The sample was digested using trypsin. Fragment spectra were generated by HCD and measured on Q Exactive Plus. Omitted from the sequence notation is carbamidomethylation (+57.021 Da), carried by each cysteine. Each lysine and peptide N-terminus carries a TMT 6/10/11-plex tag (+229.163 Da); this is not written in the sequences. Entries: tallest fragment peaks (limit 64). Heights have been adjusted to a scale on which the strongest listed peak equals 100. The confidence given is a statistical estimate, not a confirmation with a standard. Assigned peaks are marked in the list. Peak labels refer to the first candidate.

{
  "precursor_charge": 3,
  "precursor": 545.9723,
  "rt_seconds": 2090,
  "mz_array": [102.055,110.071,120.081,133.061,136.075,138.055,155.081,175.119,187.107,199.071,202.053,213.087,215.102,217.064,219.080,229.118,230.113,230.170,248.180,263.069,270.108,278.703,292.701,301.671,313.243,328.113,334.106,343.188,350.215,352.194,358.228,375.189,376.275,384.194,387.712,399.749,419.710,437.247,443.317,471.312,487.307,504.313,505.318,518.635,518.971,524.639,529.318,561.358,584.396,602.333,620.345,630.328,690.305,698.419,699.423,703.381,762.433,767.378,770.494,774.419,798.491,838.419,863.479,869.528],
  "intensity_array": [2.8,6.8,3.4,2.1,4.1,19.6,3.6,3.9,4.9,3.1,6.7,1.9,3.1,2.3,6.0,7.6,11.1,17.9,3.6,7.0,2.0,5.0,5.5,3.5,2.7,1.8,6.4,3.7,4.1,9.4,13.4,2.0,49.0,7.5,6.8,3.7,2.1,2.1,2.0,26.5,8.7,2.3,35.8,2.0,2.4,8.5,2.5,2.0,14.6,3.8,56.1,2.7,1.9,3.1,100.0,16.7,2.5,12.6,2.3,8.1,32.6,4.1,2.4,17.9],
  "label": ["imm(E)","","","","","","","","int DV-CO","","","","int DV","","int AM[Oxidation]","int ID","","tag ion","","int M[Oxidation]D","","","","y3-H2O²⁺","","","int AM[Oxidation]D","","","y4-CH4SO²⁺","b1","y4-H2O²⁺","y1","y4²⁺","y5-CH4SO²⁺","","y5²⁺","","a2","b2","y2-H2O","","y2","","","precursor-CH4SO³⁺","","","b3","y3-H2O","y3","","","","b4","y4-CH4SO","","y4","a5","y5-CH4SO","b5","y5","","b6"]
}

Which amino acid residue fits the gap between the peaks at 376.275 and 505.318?
The residue matching the gap of 129.043 is glutamate (E), residue mass 129.043.

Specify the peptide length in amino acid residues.
It has 10 residues.

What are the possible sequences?
QLIDVAM[Oxidation]DEK
Est. probability: 99%